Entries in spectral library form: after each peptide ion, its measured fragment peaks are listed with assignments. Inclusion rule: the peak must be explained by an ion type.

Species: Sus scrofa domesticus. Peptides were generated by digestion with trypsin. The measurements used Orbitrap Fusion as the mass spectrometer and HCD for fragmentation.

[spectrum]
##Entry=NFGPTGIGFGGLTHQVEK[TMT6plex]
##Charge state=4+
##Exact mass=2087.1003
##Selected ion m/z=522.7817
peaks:
110.071   30% = H immonium
120.081   100% = F immonium
143.118   6% = internal GI-CO
171.113   6% = internal GI
228.134   4% = internal QV
230.170   37% = tag ion
234.124   14% = a2
238.119   7% = internal GPT-H2O
239.114   13% = internal TH
256.129   4% = internal GPT
262.119   8% = b2
266.125   8% = internal HQ
367.173   5% = internal THQ
376.276   43% = y1
435.256   19% = y5^2
466.241   6% = internal THQV
485.779   6% = y6^2
487.308   5% = y2-H2O
505.319   40% = y2
557.236   19% = b6-NH3
599.343   17% = y9^2
604.387   45% = y3
701.388   6% = y11^2
714.435   7% = y4-H2O
715.421   13% = y4-NH3
732.445   37% = y4
869.503   12% = y5
970.550   5% = y6
Confidence: almost certain

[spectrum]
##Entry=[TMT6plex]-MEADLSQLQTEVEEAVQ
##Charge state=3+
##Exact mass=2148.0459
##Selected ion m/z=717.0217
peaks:
101.071   22% = Q immonium
102.055   15% = E immonium
147.076   90% = y1
229.118   16% = y2-NH3
230.170   89% = tag ion
246.145   23% = y2
300.155   10% = y3-NH3
330.129   11% = internal EEA
330.165   10% = internal TEV
490.254   11% = b2
676.317   100% = b4
789.401   53% = b5
858.422   19% = b6-H2O
876.432   32% = b6
986.480   28% = b7-H2O
1004.492   55% = b7
1117.576   29% = b8
Confidence: almost certain

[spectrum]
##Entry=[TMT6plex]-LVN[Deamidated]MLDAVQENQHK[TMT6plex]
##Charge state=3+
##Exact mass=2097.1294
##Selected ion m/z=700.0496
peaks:
102.055   9% = E immonium
110.071   25% = H immonium
230.170   100% = tag ion
315.259   7% = a1
343.254   19% = b1
376.276   73% = y1
513.334   8% = y2
557.349   13% = b3
688.387   9% = b4
916.505   13% = b6
987.539   7% = b7
Confidence: almost certain